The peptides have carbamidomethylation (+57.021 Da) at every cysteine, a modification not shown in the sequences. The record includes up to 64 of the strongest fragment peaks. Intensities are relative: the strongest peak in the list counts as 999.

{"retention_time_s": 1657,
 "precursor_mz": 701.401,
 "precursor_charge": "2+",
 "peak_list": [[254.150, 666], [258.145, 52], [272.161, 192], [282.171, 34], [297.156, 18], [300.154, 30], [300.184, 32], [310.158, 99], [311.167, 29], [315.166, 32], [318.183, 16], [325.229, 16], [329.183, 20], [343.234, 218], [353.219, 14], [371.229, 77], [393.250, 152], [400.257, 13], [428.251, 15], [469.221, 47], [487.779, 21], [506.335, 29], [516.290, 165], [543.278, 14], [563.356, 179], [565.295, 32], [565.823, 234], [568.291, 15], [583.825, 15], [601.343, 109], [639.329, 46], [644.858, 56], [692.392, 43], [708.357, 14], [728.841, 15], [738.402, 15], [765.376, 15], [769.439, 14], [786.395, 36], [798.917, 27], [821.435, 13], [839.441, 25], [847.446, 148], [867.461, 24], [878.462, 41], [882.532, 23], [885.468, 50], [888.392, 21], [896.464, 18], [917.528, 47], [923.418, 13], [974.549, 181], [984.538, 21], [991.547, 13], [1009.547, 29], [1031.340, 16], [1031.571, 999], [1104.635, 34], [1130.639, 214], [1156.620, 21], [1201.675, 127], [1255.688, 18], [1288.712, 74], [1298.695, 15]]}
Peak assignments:
ion	m/z
y3	393.250
y4	506.335
y5	563.356
y6	917.528
y7	974.549
y7(2+)	487.779
y8	1031.571
y8(2+)	516.290
y9	1130.639
y9(2+)	565.823
y10	1201.675
y10(2+)	601.343
y11	1288.712
y11(2+)	644.858
b3	272.161
b4	371.229
b5	428.251
b7	839.441
b8	896.464
b9	1009.547
b10	1156.620
b11	1255.688
b3-H2O	254.150
b4-H2O	353.219
b7-H2O	821.435
b8-H2O	878.462
b9-H2O	991.547
a4	343.234
a5	400.257
parent-H2O(2+)	692.392
int. SAV	258.145
int. SAVG	315.166
int. GLF	318.183
int. GGK[+226.0776]	469.221
int. VGGK[+226.0776]	568.291
Shortlist: {"LSAVGGK[+226.0776]GLFVK": "high"}
Modified residues: biotinylation on K7 | Chemical formula: C65H108N16O16S | Calculated mass: 1400.7850 Da | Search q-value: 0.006 | From protein: Porphobilinogen deaminase (hemC, Q1D8Z8) | Location: 52-63 | Order taken from the database: none

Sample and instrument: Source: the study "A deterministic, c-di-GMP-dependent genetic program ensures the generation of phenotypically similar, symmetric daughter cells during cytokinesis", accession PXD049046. Taxonomy: Myxococcus xanthus. Experimental condition: material: cells; treatment: biotin 100 µM and cephalexin 35 µg/ml; time: 4 h; medium: 1% CTT liquid medium; extract: streptavidin enrichment of biotinylated proteins, on-bead tryptic digest. The peptides come from proteins digested with trypsin. Run on Orbitrap Exploris 480, fragmented with HCD.